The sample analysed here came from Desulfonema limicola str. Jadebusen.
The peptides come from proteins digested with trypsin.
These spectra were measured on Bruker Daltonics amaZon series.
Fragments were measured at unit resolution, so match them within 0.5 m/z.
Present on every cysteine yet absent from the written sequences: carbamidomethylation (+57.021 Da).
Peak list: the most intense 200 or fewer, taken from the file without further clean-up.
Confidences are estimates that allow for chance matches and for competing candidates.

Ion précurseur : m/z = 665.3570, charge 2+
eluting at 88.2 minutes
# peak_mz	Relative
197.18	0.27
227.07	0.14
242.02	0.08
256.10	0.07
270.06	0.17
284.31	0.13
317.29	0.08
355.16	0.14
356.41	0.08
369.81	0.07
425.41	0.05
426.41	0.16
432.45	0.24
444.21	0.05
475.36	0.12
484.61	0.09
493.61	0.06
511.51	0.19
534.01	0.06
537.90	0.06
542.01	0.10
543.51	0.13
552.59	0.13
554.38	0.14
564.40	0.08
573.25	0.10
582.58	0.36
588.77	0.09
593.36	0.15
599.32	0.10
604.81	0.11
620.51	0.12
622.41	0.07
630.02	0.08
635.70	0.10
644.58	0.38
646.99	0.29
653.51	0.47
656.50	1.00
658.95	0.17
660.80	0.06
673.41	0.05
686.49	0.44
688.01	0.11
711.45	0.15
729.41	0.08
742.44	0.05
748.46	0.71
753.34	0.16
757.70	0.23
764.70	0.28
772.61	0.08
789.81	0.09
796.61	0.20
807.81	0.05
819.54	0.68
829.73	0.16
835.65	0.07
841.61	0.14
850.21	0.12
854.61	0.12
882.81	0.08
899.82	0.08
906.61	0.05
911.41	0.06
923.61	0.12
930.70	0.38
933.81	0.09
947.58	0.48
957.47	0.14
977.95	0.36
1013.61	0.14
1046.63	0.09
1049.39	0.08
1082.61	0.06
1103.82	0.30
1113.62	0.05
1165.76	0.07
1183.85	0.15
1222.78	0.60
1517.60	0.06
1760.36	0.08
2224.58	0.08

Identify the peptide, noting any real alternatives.
LLGVQAAGMGDVAK, firm

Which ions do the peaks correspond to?
317.29 = y3, 432.45 = y4, 620.51 = y6, 748.46 = y8, 819.54 = y9, 947.58 = y10, 1046.63 = y11, 1103.82 = y12, 552.59 = y12^2+, 284.31 = b3, 511.51 = b5, 582.58 = b6, 653.51 = b7, 841.61 = b9, 1013.61 = b11, 1183.85 = b13, 543.51 = y12-H2O^2+, 493.61 = b5-H2O, 564.40 = b6-H2O, 1165.76 = b13-H2O, 656.50 = parent-H2O^2+

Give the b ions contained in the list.
b3, b5, b6, b7, b9, b11 and b13.